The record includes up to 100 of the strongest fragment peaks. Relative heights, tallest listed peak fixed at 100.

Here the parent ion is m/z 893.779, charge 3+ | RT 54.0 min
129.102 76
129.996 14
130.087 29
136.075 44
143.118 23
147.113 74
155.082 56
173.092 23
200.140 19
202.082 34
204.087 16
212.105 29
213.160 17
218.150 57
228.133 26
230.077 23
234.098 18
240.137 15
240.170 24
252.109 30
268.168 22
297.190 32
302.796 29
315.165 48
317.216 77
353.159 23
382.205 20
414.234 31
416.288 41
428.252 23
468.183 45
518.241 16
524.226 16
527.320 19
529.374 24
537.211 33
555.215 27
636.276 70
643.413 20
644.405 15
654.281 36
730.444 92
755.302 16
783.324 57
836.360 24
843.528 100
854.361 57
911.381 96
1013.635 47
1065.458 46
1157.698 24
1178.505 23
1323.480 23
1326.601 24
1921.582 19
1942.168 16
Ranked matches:
#1 GGHTDSVEAGPGINDDGSGIISNLVVAK [0.99]
Cleavages seen: 19 of 27; Observed mass: 2678.315 Da; Order taken from the database: G1-H3, P11-G12, I13-D16, G17-S18, G19-I20
Annotation: 147.113 -> y1, 218.150 -> y2, 317.216 -> y3, 416.288 -> y4, 529.374 -> y5, 643.413 -> y6, 730.444 -> y7, 843.528 -> y8, 1013.635 -> y10, 1157.698 -> y12, 252.109 -> b3, 353.159 -> b4, 468.183 -> b5, 555.215 -> b6, 654.281 -> b7, 783.324 -> b8, 854.361 -> b9, 911.381 -> b10, 1065.458 -> b12, 129.102 -> y1-18, 130.087 -> y1-17, 200.140 -> y2-18, 234.098 -> b3-18, 636.276 -> b7-18, 836.360 -> b9-18, 524.226 -> b12-18^2+, 155.082 -> internal GP, 202.082 -> internal SN, 212.105 -> internal GPG, 213.160 -> internal LV, 228.133 -> internal IN, 230.077 -> internal ND, 315.165 -> internal ISN, 382.205 -> internal PGIN, 414.234 -> internal SNLV, 428.252 -> internal IISN

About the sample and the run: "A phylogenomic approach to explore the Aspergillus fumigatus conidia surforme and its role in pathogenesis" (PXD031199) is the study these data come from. Trypsin shaving of the conidial surface of four Aspergillus species (A. fumigatus, A. fischeri, A. oerlinghausenensis, A. lentulus) in resting and swollen (4 h germinated) conidia. The aim is to find surface proteins unique to A. fumigatus. Three biological replicates per species. Proteolytic enzyme: trypsin. Acquired on Q Exactive HF.